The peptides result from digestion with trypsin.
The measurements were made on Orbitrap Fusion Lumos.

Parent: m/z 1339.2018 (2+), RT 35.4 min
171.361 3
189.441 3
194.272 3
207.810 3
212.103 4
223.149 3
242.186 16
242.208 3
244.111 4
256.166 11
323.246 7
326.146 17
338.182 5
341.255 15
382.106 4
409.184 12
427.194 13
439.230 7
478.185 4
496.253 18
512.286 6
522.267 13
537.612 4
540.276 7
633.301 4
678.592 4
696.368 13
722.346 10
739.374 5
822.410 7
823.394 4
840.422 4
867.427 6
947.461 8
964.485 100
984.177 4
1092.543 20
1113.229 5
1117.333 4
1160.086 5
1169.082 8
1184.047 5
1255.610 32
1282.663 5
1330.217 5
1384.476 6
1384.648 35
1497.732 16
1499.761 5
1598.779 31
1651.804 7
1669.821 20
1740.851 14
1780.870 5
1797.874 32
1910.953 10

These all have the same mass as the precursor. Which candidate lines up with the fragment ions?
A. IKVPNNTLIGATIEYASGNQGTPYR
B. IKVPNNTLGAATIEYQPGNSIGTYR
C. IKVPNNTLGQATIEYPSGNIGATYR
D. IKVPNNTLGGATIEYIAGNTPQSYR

The answer is B, IKVPNNTLGAATIEYQPGNSIGTYR.

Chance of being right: 0.99
Fragment annotation:
y2 338.18
y3 439.23
y4 496.25
y6 696.37
y8 867.43
y9 964.49
y10 1092.54
y11 1255.61
y12 1384.65
y13 1497.73
y14 1598.78
y15 1669.82
y16 1740.85
y17 1797.87
y18 1910.95
y22(2+) 1169.08
y24(2+) 1282.66
b2 242.19
b3 341.26
y9-17 947.46
y15-18 1651.80
b3-18 323.25
int PN 212.10
int PNN 326.15
int PNNT 427.19
int PNNTL 540.28